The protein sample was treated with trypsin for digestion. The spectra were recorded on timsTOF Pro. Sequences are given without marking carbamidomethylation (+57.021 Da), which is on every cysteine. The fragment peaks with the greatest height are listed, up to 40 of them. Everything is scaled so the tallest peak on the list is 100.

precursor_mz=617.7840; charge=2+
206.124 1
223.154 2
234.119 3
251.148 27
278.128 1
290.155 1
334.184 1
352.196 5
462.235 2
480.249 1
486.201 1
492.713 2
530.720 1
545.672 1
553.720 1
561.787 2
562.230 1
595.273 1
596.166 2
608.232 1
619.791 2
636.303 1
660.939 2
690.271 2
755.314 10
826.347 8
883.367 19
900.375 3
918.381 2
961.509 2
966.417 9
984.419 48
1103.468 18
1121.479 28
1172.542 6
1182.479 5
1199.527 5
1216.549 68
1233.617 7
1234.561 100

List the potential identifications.
LHTGAYCDAAR (firm)

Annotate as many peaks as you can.
y6+ at 755.314, y7+ at 826.347, y8+ at 883.367, y9+ at 984.419, y9++ at 492.713, y10+ at 1121.479, b2+ at 251.148, b3+ at 352.196, b5+ at 480.249, b8+ at 918.381, b10++ at 530.720, y9-H2O+ at 966.417, y10-H2O+ at 1103.468, b3-H2O+ at 334.184, b8-H2O+ at 900.375, b9-H2O++ at 486.201, a2+ at 223.154, p+ at 1234.561

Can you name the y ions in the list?
y6, y7, y8, y9 and y10.